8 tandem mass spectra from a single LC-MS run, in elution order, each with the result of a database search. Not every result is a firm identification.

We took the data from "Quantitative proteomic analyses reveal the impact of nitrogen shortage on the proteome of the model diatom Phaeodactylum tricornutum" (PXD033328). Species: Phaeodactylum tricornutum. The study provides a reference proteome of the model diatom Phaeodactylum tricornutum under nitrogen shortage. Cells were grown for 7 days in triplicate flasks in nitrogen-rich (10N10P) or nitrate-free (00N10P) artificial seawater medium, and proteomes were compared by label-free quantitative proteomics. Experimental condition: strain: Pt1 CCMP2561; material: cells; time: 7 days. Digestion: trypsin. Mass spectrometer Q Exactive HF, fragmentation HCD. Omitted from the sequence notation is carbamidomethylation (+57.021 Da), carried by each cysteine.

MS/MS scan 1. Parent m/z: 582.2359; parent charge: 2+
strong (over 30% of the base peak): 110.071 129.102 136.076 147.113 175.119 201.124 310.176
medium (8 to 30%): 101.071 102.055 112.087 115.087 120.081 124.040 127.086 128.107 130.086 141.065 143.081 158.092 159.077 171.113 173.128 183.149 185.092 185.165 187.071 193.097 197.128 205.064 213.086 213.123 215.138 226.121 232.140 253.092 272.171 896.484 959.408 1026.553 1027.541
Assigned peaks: no ion series assigned
Top candidate: none found

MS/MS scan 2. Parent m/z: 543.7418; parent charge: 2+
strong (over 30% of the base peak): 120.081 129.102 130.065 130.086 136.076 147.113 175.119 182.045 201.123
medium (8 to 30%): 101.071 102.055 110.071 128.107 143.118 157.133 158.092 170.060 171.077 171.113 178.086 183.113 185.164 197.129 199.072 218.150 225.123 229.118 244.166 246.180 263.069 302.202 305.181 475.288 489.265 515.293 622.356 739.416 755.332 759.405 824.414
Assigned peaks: 129.102 = y1-H2O; 147.113 = y1; 120.081 = imm. F; 201.123 = y2-NH3; 130.086 = y1-NH3; 305.181 = y3; 622.356 = y6; 824.414 = y8; 218.150 = y2; 263.069 = b2; 199.072 = b2-CH4SO; 475.288 = y5
Top candidate: DM(+15.99)SDFGLSAK, highly likely, 95%
Theoretical neutral mass: 1085.4699 Da
Matched intensity: 43%

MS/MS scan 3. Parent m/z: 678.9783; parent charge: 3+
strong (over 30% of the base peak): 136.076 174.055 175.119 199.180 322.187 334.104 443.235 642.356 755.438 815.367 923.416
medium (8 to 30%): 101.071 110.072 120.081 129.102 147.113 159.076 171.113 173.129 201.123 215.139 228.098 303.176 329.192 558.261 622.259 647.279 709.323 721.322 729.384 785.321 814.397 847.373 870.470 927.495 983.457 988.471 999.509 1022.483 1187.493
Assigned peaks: 199.180 = a2; 815.367 = y13-CH4SO(2+); 136.076 = imm. Y; 175.119 = y1; 443.235 = y4-CH4SO; 647.279 = PDRYD internal; 721.322 = y6-CH4SO; 847.373 = y13(2+); 988.471 = b8; 558.261 = y5-CH4SO; 983.457 = y8-CH4SO; 622.259 = y5; 785.321 = y6
Top candidate: LIDPDRYDYVYDM(+15.99)NAR, more likely than not, 80%; alternatively other, less likely, 20%

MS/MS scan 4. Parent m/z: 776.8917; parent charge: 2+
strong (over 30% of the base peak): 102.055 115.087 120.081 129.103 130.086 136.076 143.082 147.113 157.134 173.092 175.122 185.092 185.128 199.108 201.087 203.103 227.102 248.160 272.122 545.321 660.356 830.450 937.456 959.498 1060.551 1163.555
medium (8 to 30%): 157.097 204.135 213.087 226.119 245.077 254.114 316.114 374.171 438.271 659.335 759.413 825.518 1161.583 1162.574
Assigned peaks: no ion series assigned
Top candidate: no peptide assigned
A peptide near this m/z would explain some peaks: TTSTTTEAVDLAWR/2 at m/z 776.39, with 203.103 = b2; 545.321 = y4; 759.413 = y6; 830.450 = y7; 959.498 = y8; 1161.583 = y10

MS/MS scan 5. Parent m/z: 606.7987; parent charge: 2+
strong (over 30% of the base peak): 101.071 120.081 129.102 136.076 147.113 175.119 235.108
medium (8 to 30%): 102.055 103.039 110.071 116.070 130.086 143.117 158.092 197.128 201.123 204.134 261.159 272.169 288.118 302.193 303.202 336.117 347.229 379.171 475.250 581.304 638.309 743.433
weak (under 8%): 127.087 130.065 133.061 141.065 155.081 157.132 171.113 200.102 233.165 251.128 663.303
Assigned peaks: 120.081 = imm. F; 136.076 = imm. Y; 129.102 = y1-H2O; 147.113 = y1; 235.108 = a2; 101.071 = imm. Q; 204.134 = y2; 130.086 = y1-NH3; 303.202 = y3; 638.309 = y6; 475.250 = y5; 336.117 = YGD internal; 200.102 = QA internal
Top candidate: DFQALYGDVGK, more likely than not, 70%; alternatively other, less likely, 30%

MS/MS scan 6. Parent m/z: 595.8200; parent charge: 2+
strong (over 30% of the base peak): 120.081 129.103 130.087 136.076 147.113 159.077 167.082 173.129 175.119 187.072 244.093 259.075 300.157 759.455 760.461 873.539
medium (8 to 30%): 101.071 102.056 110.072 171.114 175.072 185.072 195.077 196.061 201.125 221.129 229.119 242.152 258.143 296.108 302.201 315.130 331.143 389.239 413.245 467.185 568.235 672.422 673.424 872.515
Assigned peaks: no ion series assigned
Top candidate: unidentified

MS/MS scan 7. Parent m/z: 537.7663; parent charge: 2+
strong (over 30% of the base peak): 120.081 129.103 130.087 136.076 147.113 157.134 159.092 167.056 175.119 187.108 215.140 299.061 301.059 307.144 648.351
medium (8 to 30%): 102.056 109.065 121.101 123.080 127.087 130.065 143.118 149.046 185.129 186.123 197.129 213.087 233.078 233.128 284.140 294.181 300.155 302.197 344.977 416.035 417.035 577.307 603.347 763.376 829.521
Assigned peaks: 187.108 = a2; 120.081 = imm. F; 159.092 = imm. W; 147.113 = y1; 129.103 = y1-H2O; 130.087 = y1-NH3; 648.351 = y5; 294.181 = y2; 763.376 = y6
Top candidate: DVPDAPWFK, highly likely, 90%
Theoretical neutral mass: 1073.5182 Da
Matched intensity: 34%

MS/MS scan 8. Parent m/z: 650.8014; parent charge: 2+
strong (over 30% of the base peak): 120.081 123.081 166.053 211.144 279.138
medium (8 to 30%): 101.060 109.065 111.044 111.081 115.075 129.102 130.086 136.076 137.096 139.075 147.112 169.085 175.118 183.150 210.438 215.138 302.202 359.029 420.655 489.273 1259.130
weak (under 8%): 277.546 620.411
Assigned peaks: no ion series assigned
Top candidate: no confident match